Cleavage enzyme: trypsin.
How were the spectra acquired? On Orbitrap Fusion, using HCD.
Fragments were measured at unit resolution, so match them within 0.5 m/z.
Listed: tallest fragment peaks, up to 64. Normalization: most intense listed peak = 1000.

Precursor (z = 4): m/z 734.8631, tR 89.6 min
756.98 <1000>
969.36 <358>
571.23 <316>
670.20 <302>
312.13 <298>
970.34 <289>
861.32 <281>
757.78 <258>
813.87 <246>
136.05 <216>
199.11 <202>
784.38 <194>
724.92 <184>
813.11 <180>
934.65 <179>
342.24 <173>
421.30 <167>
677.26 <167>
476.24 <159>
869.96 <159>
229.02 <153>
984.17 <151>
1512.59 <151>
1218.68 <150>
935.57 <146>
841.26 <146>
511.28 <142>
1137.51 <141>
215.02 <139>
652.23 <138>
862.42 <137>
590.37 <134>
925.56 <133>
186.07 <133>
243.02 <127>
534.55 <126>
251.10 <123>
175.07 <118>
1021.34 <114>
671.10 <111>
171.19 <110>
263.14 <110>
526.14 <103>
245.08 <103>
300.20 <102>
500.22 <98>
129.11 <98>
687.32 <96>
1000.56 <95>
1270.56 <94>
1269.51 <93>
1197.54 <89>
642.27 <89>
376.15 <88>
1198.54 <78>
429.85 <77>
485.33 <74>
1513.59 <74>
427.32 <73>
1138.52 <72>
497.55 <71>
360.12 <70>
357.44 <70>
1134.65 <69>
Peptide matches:
  DRPMAVNGQVEILPM(ox)MYLALSYDHR as its M+1 isotope - good
Molecular formula: C128H203N35O38S3; Bonds covered: 16 of 24; Neutral mass: 2935.423 Da (M+1 peak); Residues whose order the peaks leave open: D1-M4, P14-M16, Y17-L18, A19-L20, S21-Y22
Marked peaks: imm Y (136.05), y1 (175.07), b4++ (251.10), y2 (312.13), b8++ (421.30), y3 (427.32), b9++ (485.33), b4 (500.22), b5 (571.23), a6 (642.27), b6-H2O (652.23), b6 (670.20), b6 isotope (671.10), y5 (677.26), y12++ (756.98), b7 (784.38), y13++ (813.87), b8 (841.26), y7 (861.32), y7 isotope (862.42), y14++ (869.96), y15-H2O++ (925.56), y15++ (934.65), b9 (969.36), y16++ (984.17), y9 (1137.51), y9 isotope (1138.52), b11 (1197.54), b11 isotope (1198.54), y21++ (1218.68), y12 (1512.59), y12 isotope (1513.59)